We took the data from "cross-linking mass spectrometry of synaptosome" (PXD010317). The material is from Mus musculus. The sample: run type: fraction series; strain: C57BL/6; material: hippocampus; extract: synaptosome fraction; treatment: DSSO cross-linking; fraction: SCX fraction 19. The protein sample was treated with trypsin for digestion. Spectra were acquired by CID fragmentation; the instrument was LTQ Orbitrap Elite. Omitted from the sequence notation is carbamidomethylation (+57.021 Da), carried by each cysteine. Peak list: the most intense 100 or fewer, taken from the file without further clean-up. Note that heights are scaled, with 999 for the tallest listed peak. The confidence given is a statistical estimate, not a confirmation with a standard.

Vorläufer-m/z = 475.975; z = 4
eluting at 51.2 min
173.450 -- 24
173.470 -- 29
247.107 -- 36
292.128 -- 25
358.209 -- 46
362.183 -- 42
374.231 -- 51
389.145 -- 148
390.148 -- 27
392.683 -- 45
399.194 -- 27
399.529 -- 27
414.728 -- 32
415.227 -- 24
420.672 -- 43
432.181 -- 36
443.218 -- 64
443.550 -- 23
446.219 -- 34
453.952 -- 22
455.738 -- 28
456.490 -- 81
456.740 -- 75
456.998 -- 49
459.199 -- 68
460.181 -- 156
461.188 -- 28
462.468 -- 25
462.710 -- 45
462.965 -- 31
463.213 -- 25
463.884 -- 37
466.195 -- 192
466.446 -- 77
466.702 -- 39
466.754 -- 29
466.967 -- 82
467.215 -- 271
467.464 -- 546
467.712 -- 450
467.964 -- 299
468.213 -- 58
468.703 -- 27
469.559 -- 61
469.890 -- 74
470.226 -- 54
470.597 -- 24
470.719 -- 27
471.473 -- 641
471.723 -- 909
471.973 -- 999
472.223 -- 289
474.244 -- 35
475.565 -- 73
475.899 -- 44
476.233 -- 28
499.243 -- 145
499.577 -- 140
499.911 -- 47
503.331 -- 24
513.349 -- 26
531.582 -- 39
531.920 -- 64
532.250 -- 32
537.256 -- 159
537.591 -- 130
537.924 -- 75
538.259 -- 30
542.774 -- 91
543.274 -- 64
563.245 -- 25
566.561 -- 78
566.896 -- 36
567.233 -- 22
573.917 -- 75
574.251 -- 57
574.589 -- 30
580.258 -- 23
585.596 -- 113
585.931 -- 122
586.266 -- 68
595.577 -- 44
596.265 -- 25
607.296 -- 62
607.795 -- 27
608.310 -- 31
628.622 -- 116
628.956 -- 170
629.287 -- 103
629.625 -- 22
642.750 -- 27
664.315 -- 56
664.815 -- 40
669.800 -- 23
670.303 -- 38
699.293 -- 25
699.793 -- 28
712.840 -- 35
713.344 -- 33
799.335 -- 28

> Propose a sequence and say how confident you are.
QYNAPNEHGMCIKPNK (prob. 0.99)

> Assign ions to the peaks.
292.128 (b2), 358.209 (y3), 362.183 (y9 3+), 389.145 (b3-NH3), 390.148 (b3-NH3 13C), 443.218 (y11 3+), 443.550 (y11 3+ 13C), 459.199 (b4-H2O), 460.181 (b4-NH3), 461.188 (b4-NH3 13C), 468.703 (b8-H2O 2+), 471.473 (prec-H2O 4+), 471.723 (prec-NH3 4+), 471.973 (prec-NH3 4+ 13C), 472.223 (prec-NH3 4+ 13C2), 474.244 (y8 2+), 499.243 (y13 3+), 499.577 (y13 3+ 13C), 499.911 (y13 3+ 13C2), 537.256 (y14 3+), 537.591 (y14 3+ 13C), 537.924 (y14 3+ 13C2), 538.259 (y14 3+ 13C3), 542.774 (y9 2+), 543.274 (y9 2+ 13C), 585.596 (b15 3+), 585.931 (b15 3+ 13C), 586.266 (b15 3+ 13C2), 607.296 (y10 2+), 607.795 (y10 2+ 13C), 642.750 (b11-H2O 2+), 664.315 (y11 2+), 664.815 (y11 2+ 13C), 670.303 (b6-H2O), 699.293 (b12-H2O 2+), 699.793 (b12-NH3 2+), 712.840 (y12 2+), 713.344 (y12 2+ 13C), 799.335 (b7-H2O)

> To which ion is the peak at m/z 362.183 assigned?
Peak at m/z 362.183, assigned y9 3+: the last 9 residues (HGMCIKPNK), charge 3+.